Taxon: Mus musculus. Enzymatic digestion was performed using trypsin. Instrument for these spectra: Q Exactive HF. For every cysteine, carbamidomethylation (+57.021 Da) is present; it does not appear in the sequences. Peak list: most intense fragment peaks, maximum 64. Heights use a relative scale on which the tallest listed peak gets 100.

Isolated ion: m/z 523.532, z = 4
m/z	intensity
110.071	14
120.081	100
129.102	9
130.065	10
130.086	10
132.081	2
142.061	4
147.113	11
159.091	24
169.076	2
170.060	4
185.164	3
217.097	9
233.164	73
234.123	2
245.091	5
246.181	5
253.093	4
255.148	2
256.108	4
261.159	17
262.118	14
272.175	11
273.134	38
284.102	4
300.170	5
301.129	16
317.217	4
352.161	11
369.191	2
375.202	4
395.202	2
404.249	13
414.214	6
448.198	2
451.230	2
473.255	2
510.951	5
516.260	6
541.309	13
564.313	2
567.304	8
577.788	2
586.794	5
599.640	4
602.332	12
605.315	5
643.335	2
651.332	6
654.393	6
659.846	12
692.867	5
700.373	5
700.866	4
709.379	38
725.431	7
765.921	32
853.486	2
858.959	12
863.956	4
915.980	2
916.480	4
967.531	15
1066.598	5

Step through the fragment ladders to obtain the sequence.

The neutral mass calculated from the precursor m/z 523.532 and charge 4+ is 2090.099 Da.

y ladder, read from the C-terminal end, beginning with water plus a proton (19.018):
y1 147.113: +128.095 = K
y2 246.181: +99.068 = V
y3 317.217: +71.036 = A
y4 404.249: +87.032 = S
y5 541.309: +137.060 = H
y6 654.393: +113.084 = L/I
y7 725.431: +71.038 = A
y8 853.486: +128.055 = Q
y9 967.531: +114.045 = N
y10 1066.598: +99.067 = V
What is left from the last y ion to MH+: 1024.51 = a gap, not read here

b series from the N-terminal end, starting value H+ (1.007):
b2 261.159: +260.152 = a gap that fits F + L/I (order open)
b3 375.202: +114.043 = N

The complement of y 1066.598 lies 650.31 from b 375.202: a gap, not read here

That gives [gap 260.152]N[gap 650.31]VNQALHSAVK; these steps do not settle the rest. I and L are not distinguished.

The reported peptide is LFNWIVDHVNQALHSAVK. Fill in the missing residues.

260.152: LF, 260.152 by calculation
650.31: WIVDH, 650.318 by calculation
Total: 2090.106 Da calculated, 2090.099 Da from the precursor.

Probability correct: 99%
Matched peaks: 110.071 (imm(H)), 120.081 (imm(F)), 129.102 (y1-H2O+), 130.086 (y1-NH3+), 147.113 (y1+), 159.091 (imm(W)), 233.164 (a2+), 234.123 (internal-FN-CO), 246.181 (y2+), 253.093 (internal-DH), 261.159 (b2+), 262.118 (internal-FN), 272.175 (internal-WI-CO), 273.134 (internal-NW-CO), 300.170 (internal-WI), 301.129 (internal-NW), 317.217 (y3+), 352.161 (internal-VDH), 375.202 (b3+), 395.202 (internal-HSAV), 404.249 (y4+), 414.214 (internal-NWI), 448.198 (internal-FNW), 451.230 (internal-VDHV), 473.255 (y13+++), 510.951 (y14+++), 541.309 (y5+), 602.332 (y11++), 651.332 (y12-NH3++), 654.393 (y6+), 659.846 (y12++), 700.373 (y13-H2O++), 700.866 (y13-NH3++), 709.379 (y13++), 725.431 (y7+), 765.921 (y14++), 853.486 (y8+), 858.959 (y15++), 915.980 (y16++), 916.480 (y16++ 13C), 967.531 (y9+), 1066.598 (y10+)